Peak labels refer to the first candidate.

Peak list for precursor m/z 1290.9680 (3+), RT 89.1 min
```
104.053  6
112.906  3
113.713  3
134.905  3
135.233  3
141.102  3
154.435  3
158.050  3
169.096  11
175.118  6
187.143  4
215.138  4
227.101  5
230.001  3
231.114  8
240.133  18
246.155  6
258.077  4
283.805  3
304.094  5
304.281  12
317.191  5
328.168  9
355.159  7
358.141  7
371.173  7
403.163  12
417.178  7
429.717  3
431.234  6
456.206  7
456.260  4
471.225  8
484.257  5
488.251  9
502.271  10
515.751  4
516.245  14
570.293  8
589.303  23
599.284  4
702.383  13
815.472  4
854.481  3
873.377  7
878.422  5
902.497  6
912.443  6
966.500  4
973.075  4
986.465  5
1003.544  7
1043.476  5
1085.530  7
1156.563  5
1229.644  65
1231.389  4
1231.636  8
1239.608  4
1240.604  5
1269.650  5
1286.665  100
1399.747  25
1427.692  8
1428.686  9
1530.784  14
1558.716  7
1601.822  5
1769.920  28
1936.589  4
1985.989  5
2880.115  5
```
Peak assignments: {"y1": 175.12, "y2": 246.16, "y3": 317.19, "y4": 431.23, "y5": 502.27, "y6": 589.30, "y7": 702.38, "y8": 815.47, "y9": 902.50, "y10": 1003.54, "y12": 1229.64, "y13": 1286.67, "y14": 1399.75, "y15": 1530.78, "y16": 1601.82, "y18": 1769.92, "y20": 1985.99, "b2": 231.11, "b4": 403.16, "b5": 516.25, "b8": 873.38, "b9": 986.47, "b10": 1085.53, "b13": 1427.69, "b14": 1558.72, "y13-NH3": 1269.65, "a5": 488.25, "internal-PA-CO": 141.10, "internal-PA": 169.10, "internal-LT-CO": 187.14, "internal-LT": 215.14, "internal-PE": 227.10, "internal-PAA": 240.13, "internal-MGD": 304.09, "internal-DPAA": 355.16, "internal-PME": 358.14, "internal-PAAM": 371.17, "internal-MGDI": 417.18, "internal-IPME": 471.23, "internal-PAAML": 484.26, "internal-PMELV": 570.29, "imm. M": 104.05, "b13+i": 1428.69}
Peptide call: VMGDIPMELVNEVMLTITDPAAMLGPETSLLSANAAR
Estimated confidence: probable, 90%
PTMs: none
Molecular formula: C166H280N42O55S4
Calculated monoisotopic mass: 3869.9287 Da
Precursor mass error: -12.0 ppm
Explained intensity: 79%
Backbone bonds with an ion: 25 of 36
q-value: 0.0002
Organism: Homo sapiens
Neutral mass: 3869.882 Da

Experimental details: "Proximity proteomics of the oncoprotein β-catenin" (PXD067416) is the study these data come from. The sample material stems from Homo sapiens. Sample conditions: strain: HEK293T; material: cells, streptavidin pull-down of biotinylated proteins; treatment: biotin; dose: 500 µM biotin; time: 0.5 h biotin labelling; medium: DMEM with 10% fetal bovine serum. For digestion, trypsin was used. The instrument in this experiment was LTQ Orbitrap Velos; ions were fragmented by HCD.